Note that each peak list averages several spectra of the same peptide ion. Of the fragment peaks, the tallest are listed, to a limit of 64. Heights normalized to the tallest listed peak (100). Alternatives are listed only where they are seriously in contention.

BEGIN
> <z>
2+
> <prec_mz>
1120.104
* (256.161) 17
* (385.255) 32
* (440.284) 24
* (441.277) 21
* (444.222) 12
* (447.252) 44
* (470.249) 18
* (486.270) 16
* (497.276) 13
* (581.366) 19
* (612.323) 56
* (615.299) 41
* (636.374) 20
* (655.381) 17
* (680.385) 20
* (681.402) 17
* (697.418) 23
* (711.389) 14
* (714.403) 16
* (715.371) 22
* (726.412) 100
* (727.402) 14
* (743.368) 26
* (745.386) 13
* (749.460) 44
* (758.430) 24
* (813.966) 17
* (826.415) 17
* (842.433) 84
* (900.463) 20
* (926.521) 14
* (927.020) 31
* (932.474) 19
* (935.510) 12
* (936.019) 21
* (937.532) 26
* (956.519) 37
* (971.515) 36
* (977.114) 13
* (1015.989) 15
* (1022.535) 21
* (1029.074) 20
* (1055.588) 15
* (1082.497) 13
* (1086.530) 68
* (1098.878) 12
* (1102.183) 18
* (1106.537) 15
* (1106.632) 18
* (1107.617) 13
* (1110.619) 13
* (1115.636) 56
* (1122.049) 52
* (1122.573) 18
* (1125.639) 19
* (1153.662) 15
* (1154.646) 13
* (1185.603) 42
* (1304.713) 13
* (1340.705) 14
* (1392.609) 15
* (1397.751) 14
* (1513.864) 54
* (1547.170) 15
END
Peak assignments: 256.16 b3 | 447.25 y4 | 486.27 b5 | 615.30 b6 | 714.40 y7 | 715.37 a8 | 743.37 b8 | 826.42 y8-NH3 | 842.43 b9 | 900.46 y9 | 927.02 y19++ | 937.53 b10-H2O | 971.52 y10 | 1086.53 y11 | 1153.66 b12 | 1154.65 b12 M+1 | 1185.60 y12 | 1397.75 y14
Possible peptides: {"VVGMVEGAVLVVDAGEGPLAQTK": "near certain"}
Calculated monoisotopic mass: 2238.1930 Da; Explained intensity: 34%; Bonds covered: 12 of 22; Order not fixed by the main ion series: V1-G3, G7-A8, L10-V11, G15-E16, G17-L19, A20-K23

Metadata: The biological source of the sample is Zea mays. Note that fragmentation was by CID.